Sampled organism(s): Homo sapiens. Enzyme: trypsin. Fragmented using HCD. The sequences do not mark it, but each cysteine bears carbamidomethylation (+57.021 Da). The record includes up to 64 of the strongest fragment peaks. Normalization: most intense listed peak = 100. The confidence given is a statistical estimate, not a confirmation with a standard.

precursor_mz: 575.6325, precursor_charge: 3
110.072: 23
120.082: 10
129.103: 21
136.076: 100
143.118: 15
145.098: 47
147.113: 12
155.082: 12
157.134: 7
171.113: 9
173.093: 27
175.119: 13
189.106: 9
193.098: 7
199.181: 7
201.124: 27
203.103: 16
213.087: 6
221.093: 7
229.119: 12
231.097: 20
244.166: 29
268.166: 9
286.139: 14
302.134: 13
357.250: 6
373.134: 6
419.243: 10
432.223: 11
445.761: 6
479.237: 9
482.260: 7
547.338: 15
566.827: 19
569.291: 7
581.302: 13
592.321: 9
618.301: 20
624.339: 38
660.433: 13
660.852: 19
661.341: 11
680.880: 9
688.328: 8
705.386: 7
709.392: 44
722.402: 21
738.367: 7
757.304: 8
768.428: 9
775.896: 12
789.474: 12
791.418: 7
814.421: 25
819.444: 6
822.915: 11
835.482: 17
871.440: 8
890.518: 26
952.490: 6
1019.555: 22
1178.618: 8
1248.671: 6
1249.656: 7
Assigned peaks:
mz,ion
175.119,y1
419.243,y3
547.338,y4
660.433,y5
789.474,y6
890.518,y7
445.761,y7^2
1019.555,y8
566.827,y9^2
624.339,y10^2
680.880,y11^2
709.392,y12^2
819.444,y14^2
775.896,b14^2
688.328,b7-18
286.139,internal GLD
136.076,imm Y
Proposed sequence: SGYGLDLETELKMLR - near certain
Calculated monoisotopic mass: 1723.8815 Da | Error: -3.4 ppm | Share of listed intensity explained: 38% | Protein match: Probable imidazolonepropionase (AMDHD1, Q96NU7) | Residues: 157-171 | Species: Homo sapiens | Observed mass: 1723.876 Da